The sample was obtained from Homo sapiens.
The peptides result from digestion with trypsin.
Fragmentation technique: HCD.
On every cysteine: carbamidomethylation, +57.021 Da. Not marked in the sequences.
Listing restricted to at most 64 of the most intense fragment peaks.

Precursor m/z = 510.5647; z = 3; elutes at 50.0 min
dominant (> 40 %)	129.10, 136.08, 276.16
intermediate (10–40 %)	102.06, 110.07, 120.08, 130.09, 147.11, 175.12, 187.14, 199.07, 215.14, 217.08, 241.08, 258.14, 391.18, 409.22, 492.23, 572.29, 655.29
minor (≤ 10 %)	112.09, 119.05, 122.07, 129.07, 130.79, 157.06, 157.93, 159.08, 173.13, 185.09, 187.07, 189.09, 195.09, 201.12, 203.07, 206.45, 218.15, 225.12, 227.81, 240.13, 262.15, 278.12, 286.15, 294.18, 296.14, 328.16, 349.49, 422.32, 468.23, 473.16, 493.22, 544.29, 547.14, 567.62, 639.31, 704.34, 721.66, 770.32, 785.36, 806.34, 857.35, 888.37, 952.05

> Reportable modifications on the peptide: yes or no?
Yes, the peptide carries deamidation on N11.

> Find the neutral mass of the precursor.
1528.672 Da, which is the difference m/z − 1.00728 multiplied by 3.

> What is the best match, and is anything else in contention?
GHTLYTSDYTN[Deamidated]EK [firm, 99%]

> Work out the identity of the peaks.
[(102.06, "imm(E)"), (110.07, "imm(H)"), (129.10, "y1-H2O"), (130.09, "y1-NH3"), (136.08, "imm(Y)"), (147.11, "y1"), (187.14, "int. TL-CO"), (189.09, "int. TS"), (195.09, "b2"), (199.07, "int. TN[Deamidated]-H2O"), (203.07, "int. SD"), (215.14, "int. TL"), (217.08, "int. TN[Deamidated]"), (258.14, "y2-H2O"), (276.16, "y2"), (278.12, "b3-H2O"), (296.14, "b3"), (391.18, "y3"), (409.22, "b4"), (492.23, "y4"), (544.29, "a5"), (572.29, "b5"), (655.29, "y5"), (770.32, "y6"), (857.35, "y7")]

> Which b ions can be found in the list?
b2, b3, b4 and b5.

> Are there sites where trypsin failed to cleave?
No.

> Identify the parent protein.
Rho GTPase-activating protein 12 (ARHGAP12, Q8IWW6), residues 351 to 363.

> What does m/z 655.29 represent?
You are looking at y5 at m/z 655.29, which corresponds to the last 5 residues (YTNEK), charge 1+.